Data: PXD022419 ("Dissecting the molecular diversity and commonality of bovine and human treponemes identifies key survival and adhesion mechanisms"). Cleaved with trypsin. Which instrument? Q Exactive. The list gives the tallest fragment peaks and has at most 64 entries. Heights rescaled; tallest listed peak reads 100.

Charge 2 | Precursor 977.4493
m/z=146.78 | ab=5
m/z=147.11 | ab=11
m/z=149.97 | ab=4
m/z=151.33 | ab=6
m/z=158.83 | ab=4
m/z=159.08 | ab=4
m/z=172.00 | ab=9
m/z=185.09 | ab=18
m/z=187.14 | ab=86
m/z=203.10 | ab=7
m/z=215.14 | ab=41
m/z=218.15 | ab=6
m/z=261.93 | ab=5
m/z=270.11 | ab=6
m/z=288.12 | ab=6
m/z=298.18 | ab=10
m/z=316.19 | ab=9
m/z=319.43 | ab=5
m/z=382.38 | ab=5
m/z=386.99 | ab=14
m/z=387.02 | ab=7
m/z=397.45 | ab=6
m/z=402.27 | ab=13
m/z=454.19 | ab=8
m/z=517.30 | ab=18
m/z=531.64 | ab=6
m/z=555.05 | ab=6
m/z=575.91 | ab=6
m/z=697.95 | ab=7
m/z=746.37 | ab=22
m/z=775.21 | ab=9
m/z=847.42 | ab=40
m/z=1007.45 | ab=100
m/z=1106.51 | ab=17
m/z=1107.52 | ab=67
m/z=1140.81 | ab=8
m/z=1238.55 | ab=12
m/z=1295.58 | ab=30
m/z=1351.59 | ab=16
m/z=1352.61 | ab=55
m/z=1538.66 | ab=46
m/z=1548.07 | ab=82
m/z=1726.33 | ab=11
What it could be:
#1 TITTGEGGMVC[+57.0215]TNDDALAK: 99%
Modified residues: carbamidomethylation on C11 | Calculated mass: 1952.8819 Da | Explained intensity: 51% | Cleavages seen: 11 of 18 | Protein match: DegT/DnrJ/EryC1/StrS aminotransferase family protein (spsC, A0A0B7GWZ4) | Protein positions: 187-205 | Measured neutral mass: 1952.884 Da | Order taken from the database: T1-I2, T4-E6, G7-M9, N13-D14, A16-L17
Peak annotations:
- y1, 147.11
- int. TG, 159.08
- int. TT-H2O, 185.09
- a2, 187.14
- int. TT, 203.10
- b2, 215.14
- y2, 218.15
- int. TGE-H2O, 270.11
- int. TGE, 288.12
- b3-H2O, 298.18
- b3, 316.19
- y4, 402.27
- y5, 517.30
- y7, 746.37
- y8, 847.42
- y9, 1007.45
- y10, 1106.51
- y13, 1351.59